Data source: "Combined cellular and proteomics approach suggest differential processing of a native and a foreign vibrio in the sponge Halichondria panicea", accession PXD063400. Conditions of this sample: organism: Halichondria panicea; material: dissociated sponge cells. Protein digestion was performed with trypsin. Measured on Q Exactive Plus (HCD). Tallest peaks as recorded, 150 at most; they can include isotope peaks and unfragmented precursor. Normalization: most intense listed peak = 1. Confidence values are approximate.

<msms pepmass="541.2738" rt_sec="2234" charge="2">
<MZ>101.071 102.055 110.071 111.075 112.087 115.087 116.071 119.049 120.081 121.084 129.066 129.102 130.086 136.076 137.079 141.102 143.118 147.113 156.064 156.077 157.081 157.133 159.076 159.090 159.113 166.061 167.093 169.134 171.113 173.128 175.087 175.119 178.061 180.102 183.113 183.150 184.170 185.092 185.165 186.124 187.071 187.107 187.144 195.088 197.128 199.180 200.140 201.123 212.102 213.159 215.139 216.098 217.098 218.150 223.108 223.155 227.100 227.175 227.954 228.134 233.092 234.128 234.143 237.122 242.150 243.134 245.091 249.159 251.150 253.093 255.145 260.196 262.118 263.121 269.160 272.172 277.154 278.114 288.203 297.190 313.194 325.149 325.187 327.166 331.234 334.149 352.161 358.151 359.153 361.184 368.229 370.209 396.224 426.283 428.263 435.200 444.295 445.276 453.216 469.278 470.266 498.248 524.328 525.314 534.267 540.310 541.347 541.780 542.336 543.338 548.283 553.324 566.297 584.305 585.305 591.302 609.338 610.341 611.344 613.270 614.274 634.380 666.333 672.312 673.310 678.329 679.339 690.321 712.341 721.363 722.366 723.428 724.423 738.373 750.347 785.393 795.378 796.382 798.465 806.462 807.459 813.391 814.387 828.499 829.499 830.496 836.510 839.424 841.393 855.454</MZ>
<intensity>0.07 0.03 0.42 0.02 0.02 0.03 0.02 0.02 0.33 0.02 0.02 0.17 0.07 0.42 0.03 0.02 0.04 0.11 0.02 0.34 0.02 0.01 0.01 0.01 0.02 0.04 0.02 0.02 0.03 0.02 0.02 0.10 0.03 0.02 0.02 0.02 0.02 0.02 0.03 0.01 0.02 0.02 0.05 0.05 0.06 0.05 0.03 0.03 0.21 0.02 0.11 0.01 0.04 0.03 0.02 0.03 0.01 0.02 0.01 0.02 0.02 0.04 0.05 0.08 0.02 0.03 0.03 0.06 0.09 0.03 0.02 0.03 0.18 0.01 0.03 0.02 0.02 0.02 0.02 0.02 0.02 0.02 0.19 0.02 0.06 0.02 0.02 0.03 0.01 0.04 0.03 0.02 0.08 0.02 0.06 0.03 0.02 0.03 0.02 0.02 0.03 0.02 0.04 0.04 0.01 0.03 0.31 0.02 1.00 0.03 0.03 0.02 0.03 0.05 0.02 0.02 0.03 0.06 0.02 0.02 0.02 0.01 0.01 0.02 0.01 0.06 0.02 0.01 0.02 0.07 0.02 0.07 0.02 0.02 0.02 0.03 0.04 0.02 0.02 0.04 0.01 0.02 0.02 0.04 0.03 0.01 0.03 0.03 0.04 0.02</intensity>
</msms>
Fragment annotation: 156.077 [y1 +H]; 269.160 [y2 +L]; 370.209 [y3 +T]; 469.278 [y4 +V]; 584.305 [y5 +D]; 721.363 [y6 +H]; 262.118 [b2 +FN]; 361.184 [b3 +V]; 498.248 [b4 +H]; 613.270 [b5 +D]; 712.341 [b6 +V]; 813.391 [b7 +T]; 251.150 [y2-H2O]; 566.297 [y5-H2O]; 245.091 [b2-NH3]; 795.378 [b7-H2O]; 785.393 [a7]; 352.161 [VHD internal]; 110.071 [imm(H)]; 120.081 [imm(F)]; 111.075 [imm(H) isotope]; 121.084 [imm(F) isotope]; 157.081 [y1 isotope]; 263.121 [b2 isotope]; 585.305 [y5 isotope]; 614.274 [b5 isotope]; 722.366 [y6 isotope]; 796.382 [b7-H2O isotope]
Assignment: FNVHDVTLH
Estimated probability: 99%
Mods: none
Calculated monoisotopic mass: 1080.5352 Da
Observed mass: 1080.533 Da